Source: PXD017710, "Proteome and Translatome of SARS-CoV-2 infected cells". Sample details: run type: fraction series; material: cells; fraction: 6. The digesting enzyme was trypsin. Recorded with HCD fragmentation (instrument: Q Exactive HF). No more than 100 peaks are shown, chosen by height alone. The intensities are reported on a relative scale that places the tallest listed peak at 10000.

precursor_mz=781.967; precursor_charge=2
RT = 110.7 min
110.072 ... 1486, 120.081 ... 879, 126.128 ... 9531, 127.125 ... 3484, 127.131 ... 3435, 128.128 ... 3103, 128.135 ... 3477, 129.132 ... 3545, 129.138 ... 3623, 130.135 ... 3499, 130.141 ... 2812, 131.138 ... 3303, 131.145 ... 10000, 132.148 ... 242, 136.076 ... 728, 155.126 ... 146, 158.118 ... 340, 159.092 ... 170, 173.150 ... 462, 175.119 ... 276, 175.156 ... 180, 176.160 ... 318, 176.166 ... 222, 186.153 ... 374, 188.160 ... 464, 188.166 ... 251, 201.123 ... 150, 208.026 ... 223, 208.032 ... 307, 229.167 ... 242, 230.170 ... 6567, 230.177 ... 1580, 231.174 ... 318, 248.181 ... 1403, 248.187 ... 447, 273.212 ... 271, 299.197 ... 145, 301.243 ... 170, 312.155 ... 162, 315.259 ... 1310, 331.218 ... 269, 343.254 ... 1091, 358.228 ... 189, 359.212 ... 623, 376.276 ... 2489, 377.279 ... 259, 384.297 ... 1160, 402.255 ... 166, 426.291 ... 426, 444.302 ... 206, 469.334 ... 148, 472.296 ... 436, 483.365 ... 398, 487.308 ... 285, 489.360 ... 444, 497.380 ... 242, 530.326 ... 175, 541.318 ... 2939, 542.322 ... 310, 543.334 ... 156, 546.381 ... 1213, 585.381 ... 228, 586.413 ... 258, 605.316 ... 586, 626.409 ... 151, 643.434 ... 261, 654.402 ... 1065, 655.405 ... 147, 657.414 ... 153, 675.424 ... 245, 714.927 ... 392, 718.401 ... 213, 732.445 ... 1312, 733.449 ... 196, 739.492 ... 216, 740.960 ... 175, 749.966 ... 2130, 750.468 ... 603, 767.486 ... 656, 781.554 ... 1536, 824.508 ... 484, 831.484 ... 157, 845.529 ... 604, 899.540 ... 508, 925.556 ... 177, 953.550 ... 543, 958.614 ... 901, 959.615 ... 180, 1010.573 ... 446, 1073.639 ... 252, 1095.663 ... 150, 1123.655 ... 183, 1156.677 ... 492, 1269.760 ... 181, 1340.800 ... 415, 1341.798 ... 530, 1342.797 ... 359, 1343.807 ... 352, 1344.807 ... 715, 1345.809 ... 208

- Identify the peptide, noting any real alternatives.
  * [+229.1629]-LM[+15.9949]DLLGEGLK[+229.1629] (almost certain)

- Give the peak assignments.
  376.276 = y1 +K[+229.1629] | 489.360 = y2 +L | 546.381 = y3 +G | 675.424 = y4 +E | 732.445 = y5 +G | 845.529 = y6 +L | 958.614 = y7 +L | 1073.639 = y8 +D | 343.254 = b1 +[+229.1629]-L | 605.316 = b3 +M[+15.9949]D | 718.401 = b4 +L | 831.484 = b5 +L | 657.414 = y4-18 | 1156.677 = y9-64 | 426.291 = b2-64 | 541.318 = b3-64 | 654.402 = b4-64 | 767.486 = b5-64 | 824.508 = b6-64 | 953.550 = b7-64 | 1010.573 = b8-64 | 1123.655 = b9-64 | 315.259 = a1 | 749.966 = parent-64(2+) | 230.170 = cleaved tag | 126.128 = reporter | 127.125 = reporter | 127.131 = reporter | 128.128 = reporter | 128.135 = reporter | 129.132 = reporter | 129.138 = reporter | 130.135 = reporter | 130.141 = reporter | 131.138 = reporter | 131.145 = reporter | 132.148 = reporter iso1 | 231.174 = cleaved tag iso1 | 377.279 = y1 iso1 | 542.322 = b3-64 iso1 | 655.405 = b4-64 iso1 | 733.449 = y5 iso1 | 750.468 = parent-64(2+) iso1 | 959.615 = y7 iso1

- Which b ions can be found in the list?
  b1, b3, b4 and b5.

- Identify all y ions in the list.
  y1, y2, y3, y4, y5, y6, y7 and y8.

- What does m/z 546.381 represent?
  The peak at m/z 546.381 is assigned to y3, which represents the last 3 residues (GLK), charge 1+.

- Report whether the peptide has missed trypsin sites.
  None present.